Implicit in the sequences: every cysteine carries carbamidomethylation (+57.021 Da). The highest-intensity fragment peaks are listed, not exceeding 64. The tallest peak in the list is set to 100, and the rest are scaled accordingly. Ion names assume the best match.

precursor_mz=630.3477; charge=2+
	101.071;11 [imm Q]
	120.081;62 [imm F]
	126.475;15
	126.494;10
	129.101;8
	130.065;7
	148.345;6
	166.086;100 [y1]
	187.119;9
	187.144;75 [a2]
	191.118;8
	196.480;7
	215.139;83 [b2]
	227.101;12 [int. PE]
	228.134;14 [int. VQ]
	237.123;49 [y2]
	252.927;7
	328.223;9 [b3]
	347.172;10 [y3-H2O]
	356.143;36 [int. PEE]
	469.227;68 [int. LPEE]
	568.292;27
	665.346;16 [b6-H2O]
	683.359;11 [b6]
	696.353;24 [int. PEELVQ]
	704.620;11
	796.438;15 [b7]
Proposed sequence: TILPEELVQAF - 99%
Modified residues: none; Molecular formula: C59H94N12O18; Theoretical neutral mass: 1258.6809 Da; Intensity explained: 84%; Bond coverage: 6 of 10; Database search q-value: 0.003; Source protein: Peroxisomal hydratase-dehydrogenase-epimerase (SMACR_09269, A0A8S8ZHD1); Protein positions: 497-507; Measured neutral mass: 1258.681 Da; Stretches of unproven order: T1-I2, P4-E6, V8-Q9

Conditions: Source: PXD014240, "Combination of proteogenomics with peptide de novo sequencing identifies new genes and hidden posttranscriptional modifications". The sample material stems from Sordaria macrospora. Sample conditions: strain: R19027 (wild type); genotype: wild type; genome: PRJNA391581; material: mycelium; time: 7 days; medium: BMM liquid medium; method: trypsin digestion, pH 8. Enzymatic digestion was performed using trypsin.